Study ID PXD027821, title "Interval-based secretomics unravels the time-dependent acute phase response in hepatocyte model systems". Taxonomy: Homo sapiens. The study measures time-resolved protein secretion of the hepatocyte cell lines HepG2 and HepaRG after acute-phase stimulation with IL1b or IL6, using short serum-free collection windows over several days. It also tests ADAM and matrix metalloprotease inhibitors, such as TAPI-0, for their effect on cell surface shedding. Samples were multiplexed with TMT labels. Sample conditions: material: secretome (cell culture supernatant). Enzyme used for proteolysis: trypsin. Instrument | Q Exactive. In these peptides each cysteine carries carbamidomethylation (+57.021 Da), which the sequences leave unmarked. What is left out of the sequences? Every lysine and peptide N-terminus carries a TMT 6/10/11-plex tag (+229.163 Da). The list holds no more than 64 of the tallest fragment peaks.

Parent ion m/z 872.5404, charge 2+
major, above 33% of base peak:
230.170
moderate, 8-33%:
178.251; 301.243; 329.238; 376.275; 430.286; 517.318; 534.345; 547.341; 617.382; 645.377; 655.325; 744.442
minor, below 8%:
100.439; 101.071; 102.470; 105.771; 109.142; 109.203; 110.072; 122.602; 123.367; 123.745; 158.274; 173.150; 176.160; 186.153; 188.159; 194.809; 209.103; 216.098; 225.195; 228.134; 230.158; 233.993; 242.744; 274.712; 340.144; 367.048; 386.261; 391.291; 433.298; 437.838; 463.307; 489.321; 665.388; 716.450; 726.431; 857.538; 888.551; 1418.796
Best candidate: VTSQVLGLGINGK
Certainty: confident
Chemical formula: C72[13C]8H140N18[15N]2O22
Theoretical neutral mass: 1743.0660 Da
Intensity explained: 63%
Protein match: MAP kinase-activated protein kinase 2 (MAPKAPK2, P49137)
Location: 65-77
Protein's organism: Homo sapiens
Precursor neutral mass: 1743.066 Da
Residues whose order the peaks leave open: L6-I10
Peaks accounted for: tag ion 230.170; b4 645.377; b1 329.238; a1 301.243; y1 376.275; b3 517.318; b5 744.442; y3 547.341; a4 617.382; b2 430.286; y2 433.298; immonium Q 101.071; int GLG 228.134; a3 489.321; a5 716.450; b5-H2O 726.431